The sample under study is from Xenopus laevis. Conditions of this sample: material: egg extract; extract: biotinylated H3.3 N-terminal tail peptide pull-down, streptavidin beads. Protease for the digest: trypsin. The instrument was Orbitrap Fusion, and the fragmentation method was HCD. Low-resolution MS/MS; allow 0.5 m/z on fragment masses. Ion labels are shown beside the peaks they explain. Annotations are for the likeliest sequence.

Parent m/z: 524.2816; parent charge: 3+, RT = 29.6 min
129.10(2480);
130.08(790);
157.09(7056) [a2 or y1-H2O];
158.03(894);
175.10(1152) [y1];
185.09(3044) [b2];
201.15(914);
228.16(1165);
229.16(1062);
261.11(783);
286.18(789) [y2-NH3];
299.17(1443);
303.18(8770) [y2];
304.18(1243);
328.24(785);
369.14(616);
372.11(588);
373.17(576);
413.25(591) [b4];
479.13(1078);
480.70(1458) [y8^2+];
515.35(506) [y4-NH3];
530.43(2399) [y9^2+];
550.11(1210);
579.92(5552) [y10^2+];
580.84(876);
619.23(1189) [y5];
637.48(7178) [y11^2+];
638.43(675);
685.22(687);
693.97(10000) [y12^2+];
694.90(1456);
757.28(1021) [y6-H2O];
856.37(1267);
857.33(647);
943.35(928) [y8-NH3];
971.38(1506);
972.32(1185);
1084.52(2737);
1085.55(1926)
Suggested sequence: AIIDVVANRSNDQR (prob. 99%)
Modifications: none
Elemental formula: C64H111N23O23
Monoisotopic mass: 1569.8223 Da
Cleavages seen: 8 of 13
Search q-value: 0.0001
Observed mass: 1569.823 Da